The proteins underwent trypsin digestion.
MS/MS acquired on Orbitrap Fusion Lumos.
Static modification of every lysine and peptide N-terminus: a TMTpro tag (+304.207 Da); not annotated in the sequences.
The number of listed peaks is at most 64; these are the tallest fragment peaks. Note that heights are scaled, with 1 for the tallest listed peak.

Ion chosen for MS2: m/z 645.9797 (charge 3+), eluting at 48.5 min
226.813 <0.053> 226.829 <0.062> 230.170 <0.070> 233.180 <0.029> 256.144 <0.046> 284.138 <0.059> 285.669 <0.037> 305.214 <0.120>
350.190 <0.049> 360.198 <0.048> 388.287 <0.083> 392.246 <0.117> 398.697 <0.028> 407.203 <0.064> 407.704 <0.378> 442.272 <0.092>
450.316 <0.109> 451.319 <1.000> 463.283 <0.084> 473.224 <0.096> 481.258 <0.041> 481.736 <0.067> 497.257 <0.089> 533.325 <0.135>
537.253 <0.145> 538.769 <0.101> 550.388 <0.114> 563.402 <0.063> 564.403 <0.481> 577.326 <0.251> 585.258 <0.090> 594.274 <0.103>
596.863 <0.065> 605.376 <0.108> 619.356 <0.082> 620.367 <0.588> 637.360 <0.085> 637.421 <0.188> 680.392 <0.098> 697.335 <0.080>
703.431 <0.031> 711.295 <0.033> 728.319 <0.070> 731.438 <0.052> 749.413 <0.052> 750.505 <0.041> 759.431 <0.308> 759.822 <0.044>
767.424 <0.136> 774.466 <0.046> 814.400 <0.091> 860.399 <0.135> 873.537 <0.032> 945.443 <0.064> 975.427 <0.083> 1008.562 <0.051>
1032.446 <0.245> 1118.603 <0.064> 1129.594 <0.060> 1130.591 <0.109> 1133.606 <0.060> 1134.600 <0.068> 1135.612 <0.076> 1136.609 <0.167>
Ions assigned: 360.198: y3 +GQR; 497.257: y4 +H; 697.335: y6 +AE; 860.399: y7 +Y; 975.427: y8 +D; 1032.446: y9 +G; 585.258: y10^2 +H; 759.822: y13^2 +N[+0.9840]FS; 533.325: b2 +LN[+0.9840]; 680.392: b3 +F; 767.424: b4 +S; 481.258: b6^2 +HG; 538.769: b7^2 +D; 749.413: b4-18; 305.214: intact tag
Proposed peptide: LN[+0.9840]FSHGDYAEHGQR
Probability: 99%
PTMs: deamidation on N2
Monoisotopic mass: 1934.9196 Da
Mass error: -1.2 ppm
Matched intensity: 19%
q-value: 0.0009
Measured neutral mass: 1934.917 Da